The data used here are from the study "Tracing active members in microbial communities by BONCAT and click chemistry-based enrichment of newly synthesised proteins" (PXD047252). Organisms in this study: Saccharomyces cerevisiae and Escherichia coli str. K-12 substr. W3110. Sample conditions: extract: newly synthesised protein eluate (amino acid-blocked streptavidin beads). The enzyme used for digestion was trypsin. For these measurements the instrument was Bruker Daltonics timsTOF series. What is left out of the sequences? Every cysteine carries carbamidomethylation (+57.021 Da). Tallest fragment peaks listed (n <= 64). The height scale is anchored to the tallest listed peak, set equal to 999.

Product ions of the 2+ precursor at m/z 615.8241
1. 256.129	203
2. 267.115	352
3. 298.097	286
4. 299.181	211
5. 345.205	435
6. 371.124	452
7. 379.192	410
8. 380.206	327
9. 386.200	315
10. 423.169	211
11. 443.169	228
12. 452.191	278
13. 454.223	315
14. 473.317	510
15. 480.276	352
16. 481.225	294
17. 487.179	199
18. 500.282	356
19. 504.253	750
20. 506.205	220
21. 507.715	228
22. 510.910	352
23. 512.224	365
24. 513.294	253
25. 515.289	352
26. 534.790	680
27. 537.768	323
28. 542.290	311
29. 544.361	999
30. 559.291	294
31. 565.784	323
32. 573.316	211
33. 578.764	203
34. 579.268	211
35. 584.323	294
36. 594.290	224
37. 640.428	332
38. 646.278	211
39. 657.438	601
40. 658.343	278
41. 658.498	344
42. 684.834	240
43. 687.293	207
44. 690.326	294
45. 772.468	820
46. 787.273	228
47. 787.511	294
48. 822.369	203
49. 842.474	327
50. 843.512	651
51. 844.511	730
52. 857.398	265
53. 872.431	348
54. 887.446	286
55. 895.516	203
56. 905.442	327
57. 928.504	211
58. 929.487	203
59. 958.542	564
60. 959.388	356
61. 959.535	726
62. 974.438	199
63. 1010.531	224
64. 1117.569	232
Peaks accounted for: {"y4": 473.317, "y5 +A": 544.361, "y6 +L": 657.438, "y7 +D": 772.468, "y8 +A": 843.512, "y9 +D": 958.542, "b7": 687.293, "y10-H2O 2+": 534.790, "b4-NH3": 371.124}
First choice: SGQDADLAGIKR [99%]
Elemental formula: C50H87N17O19
Calculated monoisotopic mass: 1229.6364 Da
Cleavages seen: 6 of 11
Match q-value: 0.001
Specificity: one end was not made by the enzyme
Residues the ladder does not order: S1-Q3, G9-R12